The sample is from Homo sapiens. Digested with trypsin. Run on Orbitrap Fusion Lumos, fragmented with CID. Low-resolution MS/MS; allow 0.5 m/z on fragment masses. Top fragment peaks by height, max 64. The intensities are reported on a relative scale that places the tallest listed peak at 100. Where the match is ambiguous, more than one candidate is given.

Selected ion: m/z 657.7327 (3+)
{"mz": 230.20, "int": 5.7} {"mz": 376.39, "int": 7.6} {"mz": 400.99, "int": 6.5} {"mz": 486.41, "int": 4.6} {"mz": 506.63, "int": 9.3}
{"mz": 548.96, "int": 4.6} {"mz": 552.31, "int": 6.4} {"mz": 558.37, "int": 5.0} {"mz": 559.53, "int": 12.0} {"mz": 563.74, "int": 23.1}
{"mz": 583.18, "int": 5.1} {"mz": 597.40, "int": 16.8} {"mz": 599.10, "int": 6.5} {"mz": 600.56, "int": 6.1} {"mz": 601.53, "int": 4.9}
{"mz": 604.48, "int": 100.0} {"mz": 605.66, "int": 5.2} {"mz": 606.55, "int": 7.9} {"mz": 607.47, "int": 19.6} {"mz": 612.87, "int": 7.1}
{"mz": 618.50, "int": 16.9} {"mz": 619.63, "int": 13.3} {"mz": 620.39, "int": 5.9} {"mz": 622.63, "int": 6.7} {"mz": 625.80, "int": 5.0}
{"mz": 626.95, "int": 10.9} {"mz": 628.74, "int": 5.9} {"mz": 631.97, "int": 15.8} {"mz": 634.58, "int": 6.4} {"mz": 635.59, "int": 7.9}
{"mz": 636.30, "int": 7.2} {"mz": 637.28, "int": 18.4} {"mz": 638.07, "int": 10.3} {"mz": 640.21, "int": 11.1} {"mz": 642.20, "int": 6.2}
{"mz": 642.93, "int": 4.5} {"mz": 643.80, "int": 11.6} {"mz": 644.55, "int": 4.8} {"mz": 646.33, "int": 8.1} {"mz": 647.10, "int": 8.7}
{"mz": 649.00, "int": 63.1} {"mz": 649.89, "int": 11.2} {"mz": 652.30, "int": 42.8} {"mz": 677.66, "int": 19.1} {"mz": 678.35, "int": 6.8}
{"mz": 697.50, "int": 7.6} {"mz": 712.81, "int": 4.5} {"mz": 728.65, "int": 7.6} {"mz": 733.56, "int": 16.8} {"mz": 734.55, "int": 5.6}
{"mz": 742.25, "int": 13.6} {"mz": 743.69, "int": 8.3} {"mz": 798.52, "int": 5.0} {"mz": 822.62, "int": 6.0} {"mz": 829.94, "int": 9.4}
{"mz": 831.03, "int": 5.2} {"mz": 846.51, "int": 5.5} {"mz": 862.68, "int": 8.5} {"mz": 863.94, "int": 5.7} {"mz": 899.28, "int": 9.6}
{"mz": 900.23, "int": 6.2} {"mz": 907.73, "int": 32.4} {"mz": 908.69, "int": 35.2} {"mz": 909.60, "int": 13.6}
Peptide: [TMT6plex]-VK[TMT6plex]NPNNLDEIK[TMT6plex]
Assignment confidence: very strong
PTMs: a TMT 6/10/11-plex tag on the N-terminus, a TMT 6/10/11-plex tag on K2 and a TMT 6/10/11-plex tag on K11
Monoisotopic mass: 1970.1769 Da
Matched intensity: 17%
Bond coverage: 7 of 10
Protein match: Centrosome-associated protein 350 (CEP350, Q5VT06)
Location: 3012-3022
Labelled peaks: b6^2 = 563.74 | b8^2 = 677.66 | y3 = 618.50 | y4 = 733.56 | b9^2 = 742.25 | y9^2 = 643.80 | b5^2 = 506.63 | y1 = 376.39 | y4 M+1 = 734.55 | y5 = 846.51 | b10^2 = 798.52